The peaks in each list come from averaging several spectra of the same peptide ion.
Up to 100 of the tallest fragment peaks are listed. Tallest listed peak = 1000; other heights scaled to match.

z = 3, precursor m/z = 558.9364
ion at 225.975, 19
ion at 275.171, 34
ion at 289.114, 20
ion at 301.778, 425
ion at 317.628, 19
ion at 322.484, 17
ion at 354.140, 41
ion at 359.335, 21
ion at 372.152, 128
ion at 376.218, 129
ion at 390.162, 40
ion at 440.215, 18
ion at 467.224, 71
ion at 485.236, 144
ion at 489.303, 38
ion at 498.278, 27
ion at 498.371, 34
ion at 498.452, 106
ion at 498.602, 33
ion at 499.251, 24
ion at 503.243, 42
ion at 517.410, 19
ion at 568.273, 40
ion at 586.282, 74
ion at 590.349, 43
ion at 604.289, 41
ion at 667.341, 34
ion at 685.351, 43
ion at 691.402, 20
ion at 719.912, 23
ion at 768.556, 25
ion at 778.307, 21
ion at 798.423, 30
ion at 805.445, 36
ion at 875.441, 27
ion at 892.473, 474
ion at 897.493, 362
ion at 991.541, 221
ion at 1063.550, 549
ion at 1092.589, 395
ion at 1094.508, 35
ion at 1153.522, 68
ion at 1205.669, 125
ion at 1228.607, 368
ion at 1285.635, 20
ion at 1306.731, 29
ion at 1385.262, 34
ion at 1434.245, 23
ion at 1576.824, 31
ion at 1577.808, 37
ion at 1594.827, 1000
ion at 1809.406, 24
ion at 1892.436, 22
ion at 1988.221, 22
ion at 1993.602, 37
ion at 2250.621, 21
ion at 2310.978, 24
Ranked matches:
1. S(+79.97)GSGTLTVSNTTLTQK - uncertain
2. SGSGTLT(+79.97)VSNTTLTQK - uncertain
3. SGS(+79.97)GTLTVSNTTLTQK - outside chance
4. SGSGT(+79.97)LTVSNTTLTQK - outside chance
Too few site-determining ions to place the modification firmly.
Protein's organism: Escherichia coli
Matched peaks for the first candidate: 275.171 y(2) | 372.152 b(5)-98 | 376.218 y(3) | 485.236 b(6)-98 | 489.303 y(4) | 586.282 b(7)-98 | 590.349 y(5) | 685.351 b(8)-98 | 691.402 y(6) | 805.445 y(7) | 875.441 y(8)-17 | 892.473 y(8) | 991.541 y(9) | 1092.589 y(10) | 1205.669 y(11) | 1306.731 y(12)

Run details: The sample originates from Escherichia coli. Fragmented by HCD.